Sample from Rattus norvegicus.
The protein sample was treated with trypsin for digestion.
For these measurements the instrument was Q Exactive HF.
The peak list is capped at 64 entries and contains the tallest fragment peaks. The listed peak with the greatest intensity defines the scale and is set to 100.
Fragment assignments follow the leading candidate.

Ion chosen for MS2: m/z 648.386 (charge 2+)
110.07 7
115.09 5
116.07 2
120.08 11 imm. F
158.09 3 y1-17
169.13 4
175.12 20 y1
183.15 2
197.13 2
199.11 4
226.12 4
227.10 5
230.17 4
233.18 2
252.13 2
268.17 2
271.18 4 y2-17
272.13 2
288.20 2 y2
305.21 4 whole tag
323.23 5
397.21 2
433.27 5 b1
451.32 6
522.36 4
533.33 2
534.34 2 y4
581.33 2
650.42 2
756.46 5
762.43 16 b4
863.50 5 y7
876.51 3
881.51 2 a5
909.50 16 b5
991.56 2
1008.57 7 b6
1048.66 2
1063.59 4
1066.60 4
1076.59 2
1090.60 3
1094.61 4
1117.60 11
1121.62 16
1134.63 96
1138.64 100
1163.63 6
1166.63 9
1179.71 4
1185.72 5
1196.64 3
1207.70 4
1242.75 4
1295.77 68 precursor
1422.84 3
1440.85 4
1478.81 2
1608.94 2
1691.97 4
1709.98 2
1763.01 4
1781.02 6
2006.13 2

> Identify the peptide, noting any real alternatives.
(tmtpro)-QTDLFVLR
Match confidence: 98%
Also possible: none close

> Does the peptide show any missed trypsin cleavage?
None were missed.

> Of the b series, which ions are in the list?
b1, b4, b5 and b6.

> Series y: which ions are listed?
y1, y2, y4 and y7.

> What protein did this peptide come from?
T-cell immunomodulatory protein (Itfg1, Q8R4E1), residues 60 to 67 (other genes whose proteins hold it: 1).